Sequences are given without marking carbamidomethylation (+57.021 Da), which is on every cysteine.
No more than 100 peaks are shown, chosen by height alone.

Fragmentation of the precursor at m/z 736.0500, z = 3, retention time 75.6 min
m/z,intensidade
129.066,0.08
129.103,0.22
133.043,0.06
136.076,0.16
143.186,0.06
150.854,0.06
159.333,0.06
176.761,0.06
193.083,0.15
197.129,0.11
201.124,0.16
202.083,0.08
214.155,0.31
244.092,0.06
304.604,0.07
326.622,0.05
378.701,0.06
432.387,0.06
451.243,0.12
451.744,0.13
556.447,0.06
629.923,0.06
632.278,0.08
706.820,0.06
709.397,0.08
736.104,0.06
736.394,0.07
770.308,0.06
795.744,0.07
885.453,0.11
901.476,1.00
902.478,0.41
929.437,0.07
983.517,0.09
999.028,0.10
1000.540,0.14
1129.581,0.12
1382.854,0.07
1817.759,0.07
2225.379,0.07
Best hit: QIYNEKSTLEVPERVLNSS (uncertain, 60%)
Observed mass: 2205.128 Da
Fragment ions: 193.083 y2 | 901.476 y8 | 451.243 y8(2+) | 1000.540 y9 | 1129.581 y10 | 983.517 y9-17 | 885.453 b15-17(2+) | 999.028 b17-17(2+) | 214.155 a2 | 197.129 internal VP | 202.083 internal NS | 244.092 internal NE | 709.397 internal PERVLN | 136.076 immonium Y | 902.478 y8 13C

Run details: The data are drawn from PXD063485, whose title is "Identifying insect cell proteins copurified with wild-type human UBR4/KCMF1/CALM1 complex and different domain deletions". Source organism: Trichoplusia ni. Recorded for this sample: strain: High Five cells; material: purified recombinant human UBR4/KCMF1/CALM1 complex with copurified insect proteins; extract: HisTrap affinity and size-exclusion purification. The proteins were cleaved with Asp-N. Spectra from Orbitrap Exploris 480, fragmentation method HCD.